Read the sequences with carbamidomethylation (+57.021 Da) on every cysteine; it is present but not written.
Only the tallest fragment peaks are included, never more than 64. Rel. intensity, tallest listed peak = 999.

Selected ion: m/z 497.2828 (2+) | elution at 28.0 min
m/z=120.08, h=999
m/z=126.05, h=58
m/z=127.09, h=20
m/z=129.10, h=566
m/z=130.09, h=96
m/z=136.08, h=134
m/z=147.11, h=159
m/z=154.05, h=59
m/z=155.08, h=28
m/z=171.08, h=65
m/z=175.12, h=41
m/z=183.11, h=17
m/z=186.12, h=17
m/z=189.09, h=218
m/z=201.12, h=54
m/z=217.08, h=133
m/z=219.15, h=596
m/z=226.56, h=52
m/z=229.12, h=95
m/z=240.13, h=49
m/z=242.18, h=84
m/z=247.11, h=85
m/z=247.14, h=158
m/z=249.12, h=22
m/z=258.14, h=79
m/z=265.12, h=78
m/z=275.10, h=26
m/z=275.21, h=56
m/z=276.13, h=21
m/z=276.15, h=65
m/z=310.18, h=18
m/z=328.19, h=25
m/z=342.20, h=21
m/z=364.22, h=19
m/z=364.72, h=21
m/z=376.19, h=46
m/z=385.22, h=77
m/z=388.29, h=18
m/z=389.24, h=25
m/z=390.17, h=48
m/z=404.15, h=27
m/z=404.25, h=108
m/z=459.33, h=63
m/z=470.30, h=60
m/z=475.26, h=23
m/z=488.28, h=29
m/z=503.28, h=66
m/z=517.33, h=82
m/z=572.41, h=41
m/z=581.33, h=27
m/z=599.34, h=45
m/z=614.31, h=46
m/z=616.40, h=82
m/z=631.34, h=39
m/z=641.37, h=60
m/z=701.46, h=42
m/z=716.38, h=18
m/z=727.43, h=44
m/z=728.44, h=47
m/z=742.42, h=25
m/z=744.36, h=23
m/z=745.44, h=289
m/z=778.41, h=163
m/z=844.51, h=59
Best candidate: EYEIAIKK - 70% / EYELAIKK - 20%
The sequence fits with Ile and with Leu.
Observed mass: 992.551 Da
Explained peaks for the first candidate: {"129.10": "y1-H2O", "130.09": "y1-NH3", "136.08": "immonium Y", "147.11": "y1", "265.12": "a2", "275.10": "b2-H2O", "275.21": "y2", "388.29": "y3", "404.15": "b3-H2O", "459.33": "y4", "488.28": "parent-H2O^2", "572.41": "y5", "701.46": "y6"}
Probable second peptide in the scan: FVEVIKEK (2+, m/z 496.29): b2 247.14, y2 276.15, b3 376.19, y3 404.25, y4 517.33, y5 616.40, y6 745.44, y7 844.51

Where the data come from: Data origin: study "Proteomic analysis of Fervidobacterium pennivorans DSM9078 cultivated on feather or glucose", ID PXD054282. organism=Fervidobacterium pennivorans DSM 9078. Sample details: strain: DSM 9078; genome: CP003260. The sample was digested using trypsin. Instrument = Orbitrap Exploris 480.